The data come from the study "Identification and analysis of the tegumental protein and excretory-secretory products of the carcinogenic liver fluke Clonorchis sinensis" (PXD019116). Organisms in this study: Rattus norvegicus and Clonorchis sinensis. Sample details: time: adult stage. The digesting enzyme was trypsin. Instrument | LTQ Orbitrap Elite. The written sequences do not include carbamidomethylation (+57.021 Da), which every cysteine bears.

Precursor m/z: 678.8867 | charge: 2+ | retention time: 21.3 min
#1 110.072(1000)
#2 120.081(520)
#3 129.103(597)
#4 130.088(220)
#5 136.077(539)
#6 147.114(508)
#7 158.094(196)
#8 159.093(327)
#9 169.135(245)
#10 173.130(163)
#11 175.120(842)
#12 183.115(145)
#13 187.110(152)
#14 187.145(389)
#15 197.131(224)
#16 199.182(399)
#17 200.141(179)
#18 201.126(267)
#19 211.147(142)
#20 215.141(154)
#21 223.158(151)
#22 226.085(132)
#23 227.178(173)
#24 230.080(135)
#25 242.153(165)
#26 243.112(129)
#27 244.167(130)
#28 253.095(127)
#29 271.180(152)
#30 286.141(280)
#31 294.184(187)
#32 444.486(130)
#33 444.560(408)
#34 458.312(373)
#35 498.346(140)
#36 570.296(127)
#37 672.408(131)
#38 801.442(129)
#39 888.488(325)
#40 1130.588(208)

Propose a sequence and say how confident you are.
LINQSEVDAVIR 0.99

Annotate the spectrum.
175.120 y1
458.312 y4
672.408 y6
888.488 y8
1130.588 y10
227.178 b2
158.094 y1-NH3
271.180 y2-NH3
199.182 a2
286.141 internal-VDA

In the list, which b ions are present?
b2.

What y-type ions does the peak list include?
y1, y4, y6, y8 and y10.